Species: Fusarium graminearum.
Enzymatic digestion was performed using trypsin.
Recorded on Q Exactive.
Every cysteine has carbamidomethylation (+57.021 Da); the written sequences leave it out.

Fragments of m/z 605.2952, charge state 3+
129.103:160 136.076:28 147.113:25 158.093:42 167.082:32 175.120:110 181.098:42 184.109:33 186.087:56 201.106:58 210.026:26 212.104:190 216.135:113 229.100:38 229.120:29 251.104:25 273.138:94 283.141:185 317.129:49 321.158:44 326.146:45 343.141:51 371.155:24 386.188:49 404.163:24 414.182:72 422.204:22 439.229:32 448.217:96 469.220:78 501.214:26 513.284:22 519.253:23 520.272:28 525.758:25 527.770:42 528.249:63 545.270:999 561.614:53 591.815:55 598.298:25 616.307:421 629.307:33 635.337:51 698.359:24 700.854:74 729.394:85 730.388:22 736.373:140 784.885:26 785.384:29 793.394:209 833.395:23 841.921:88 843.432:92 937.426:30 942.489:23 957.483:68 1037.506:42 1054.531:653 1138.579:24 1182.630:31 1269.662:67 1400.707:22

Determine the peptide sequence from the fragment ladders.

The precursor's neutral mass is 1812.864 Da, given m/z 605.2952 and charge 3+.

y series, C-terminal residue first, counted from water plus a proton (19.018):
y1 175.120: +156.102 = R
y ion 448.217: +273.097 = a gap that may be C(+57.02) + L/I, or S + W (this step gives no order)
y ion 545.270: +97.053 = P
y ion 616.307: +71.037 = A
y ion 729.394: +113.087 = L/I
y ion 843.432: +114.038 = N
y ion 957.483: +114.051 = N
y ion 1054.531: +97.048 = P
y ion 1182.630: +128.099 = K
y ion 1269.662: +87.032 = S
y ion 1400.707: +131.045 = M
Last y -> MH+ (whole peptide): 413.16 = a stretch of undetermined residues

b-ion ladder, read starting at the N-terminus, from a single proton (1.007):
b2 229.100: +228.093 = a gap that may be D + L/I, or E + V, or M + P, or N + N (this step gives no order)
b3 343.141: +114.041 = N
b4 414.182: +71.041 = A

Partial sequence: [228.093 Da]NAMSKPNNLAP[273.097 Da]R. I and L are not distinguished.

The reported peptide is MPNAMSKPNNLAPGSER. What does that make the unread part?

MP weighs 228.093, for the gap of 228.093.
GSE weighs 273.096, for the gap of 273.097.
The whole peptide comes to 1812.861 Da, against 1812.864 measured.

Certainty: 0.99
Assigned peaks: 158.093: y1-NH3 | 175.120: y1 | 184.109: int. PN-CO | 186.087: int. NA | 201.106: a2 | 212.104: int. PN | 216.135: int. SK | 229.100: b2 | 273.138: y5²⁺ | 283.141: int. PNA | 317.129: int. NAM | 326.146: int. PNN | 343.141: b3 | 371.155: int. PGSE | 386.188: a4 | 404.163: int. NAMS | 414.182: b4 | 439.229: int. PNNL | 448.217: y4 | 501.214: int. PNAMS | 519.253: y10-NH3²⁺ | 527.770: y10²⁺ | 528.249: y5-NH3 | 545.270: y5 | 561.614: y16³⁺ | 591.815: y11²⁺ | 598.298: y6-H2O | 616.307: y6 | 629.307: int. PNAMSK | 635.337: y12²⁺ | 700.854: y13²⁺ | 729.394: y7 | 736.373: y14²⁺ | 784.885: y15-NH3²⁺ | 785.384: y15-NH3²⁺+i | 793.394: y15²⁺ | 841.921: y16²⁺ | 843.432: y8 | 957.483: y9 | 1037.506: y10-NH3 | 1054.531: y10 | 1182.630: y11 | 1269.662: y12 | 1400.707: y13